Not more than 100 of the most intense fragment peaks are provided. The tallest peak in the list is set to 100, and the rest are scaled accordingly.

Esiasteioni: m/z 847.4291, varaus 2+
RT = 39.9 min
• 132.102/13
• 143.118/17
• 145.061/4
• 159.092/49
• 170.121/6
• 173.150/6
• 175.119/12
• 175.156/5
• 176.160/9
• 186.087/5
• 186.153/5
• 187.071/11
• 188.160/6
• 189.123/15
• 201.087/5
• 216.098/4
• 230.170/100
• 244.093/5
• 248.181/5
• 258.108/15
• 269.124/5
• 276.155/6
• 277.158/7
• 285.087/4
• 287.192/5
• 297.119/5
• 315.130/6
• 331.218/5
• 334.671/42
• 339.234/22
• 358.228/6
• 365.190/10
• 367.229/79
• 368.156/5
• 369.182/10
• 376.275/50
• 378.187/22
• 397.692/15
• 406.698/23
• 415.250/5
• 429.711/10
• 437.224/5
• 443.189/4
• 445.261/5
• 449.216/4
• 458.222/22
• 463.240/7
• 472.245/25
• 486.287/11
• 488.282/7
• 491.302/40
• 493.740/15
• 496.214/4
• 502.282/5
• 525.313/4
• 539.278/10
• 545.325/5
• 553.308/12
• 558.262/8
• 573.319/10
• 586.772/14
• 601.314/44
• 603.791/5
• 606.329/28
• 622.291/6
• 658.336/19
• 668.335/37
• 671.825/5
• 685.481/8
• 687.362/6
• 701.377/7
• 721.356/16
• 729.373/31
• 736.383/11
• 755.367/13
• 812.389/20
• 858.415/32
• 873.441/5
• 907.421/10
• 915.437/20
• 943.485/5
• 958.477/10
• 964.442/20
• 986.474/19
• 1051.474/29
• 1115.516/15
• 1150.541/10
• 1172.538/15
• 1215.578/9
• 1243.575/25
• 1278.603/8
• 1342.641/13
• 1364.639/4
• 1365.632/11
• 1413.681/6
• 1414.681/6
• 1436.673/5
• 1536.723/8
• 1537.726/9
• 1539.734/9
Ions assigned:
* 175.119 = y1 +R
* 488.282 = y4 +ALE
* 958.477 = y8
* 331.218 = b1 +(tmt)-T
* 445.261 = b2 +N
* 502.282 = b3 +G
* 573.319 = b4 +A
* 736.383 = b5 +Y
* 873.441 = b6 +H
* 437.224 = b6++
* 603.791 = b9++ +FGE
* 545.325 = a4
* 230.170 = whole tag
Interpretation: (tmt)-TNGAYHFGEALER
ID confidence: 90%
Mass error: +0.8 ppm
Cleavages seen: 8 of 12

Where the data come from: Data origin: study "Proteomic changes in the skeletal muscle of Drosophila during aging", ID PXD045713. Species sampled: Drosophila melanogaster. Sample details: run type: fraction series; strain: w1118; material: thorax (skeletal muscle), male; mixed conditions: age 1 week and 8 weeks; fraction: 13. Protease used: trypsin. Instrument = Orbitrap Fusion; fragmentation = HCD.